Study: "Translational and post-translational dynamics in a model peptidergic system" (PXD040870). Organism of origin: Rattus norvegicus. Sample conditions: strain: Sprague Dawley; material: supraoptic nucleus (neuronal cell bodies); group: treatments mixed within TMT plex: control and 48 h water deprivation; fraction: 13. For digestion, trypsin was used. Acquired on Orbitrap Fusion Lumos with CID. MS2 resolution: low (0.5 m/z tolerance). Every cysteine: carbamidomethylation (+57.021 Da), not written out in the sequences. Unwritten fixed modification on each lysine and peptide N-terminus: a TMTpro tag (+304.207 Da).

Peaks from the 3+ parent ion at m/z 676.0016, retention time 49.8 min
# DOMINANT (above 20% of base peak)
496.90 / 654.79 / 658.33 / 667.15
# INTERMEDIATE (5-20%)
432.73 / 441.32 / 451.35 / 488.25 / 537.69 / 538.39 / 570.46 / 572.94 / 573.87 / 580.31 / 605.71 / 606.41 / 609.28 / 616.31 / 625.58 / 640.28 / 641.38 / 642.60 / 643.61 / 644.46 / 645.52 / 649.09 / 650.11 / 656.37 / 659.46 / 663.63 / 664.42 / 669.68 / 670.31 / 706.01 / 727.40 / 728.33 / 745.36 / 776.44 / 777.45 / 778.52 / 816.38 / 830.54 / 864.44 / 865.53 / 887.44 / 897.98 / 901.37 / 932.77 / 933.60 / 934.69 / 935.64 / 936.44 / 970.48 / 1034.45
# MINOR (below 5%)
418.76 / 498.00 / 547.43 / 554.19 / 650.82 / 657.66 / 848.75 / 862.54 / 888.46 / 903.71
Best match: QFFHQM(+15.99)AAEQGQAGR
Match confidence: very high
PTMs: oxidation on M6
Elemental formula: C81[13C]7H133N25[15N]2O26S
Monoisotopic mass: 2024.9811 Da
Precursor mass error: +0.9 ppm
Bonds covered: 11 of 14
Protein: Proline dehydrogenase (Prodh, F1MAR6)
Neutral mass: 2024.983 Da
Order taken from the database: Q1-F2, G11-Q12, G14-R15
Peak annotations: 432.73 is b4²⁺, 488.25 is y5, 496.90 is b5²⁺, 570.46 is b6²⁺, 572.94 is y11-H2O²⁺, 580.31 is b2, 605.71 is b7²⁺, 616.31 is y6, 641.38 is b8²⁺ or y12-H2O²⁺, 706.01 is b9²⁺, 727.40 is b3, 745.36 is y7, 816.38 is y8, 862.54 is b12²⁺, 864.44 is b4, 865.53 is b4 iso1, 887.44 is y9, 888.46 is y9 iso1, 897.98 is b13²⁺, 1034.45 is y10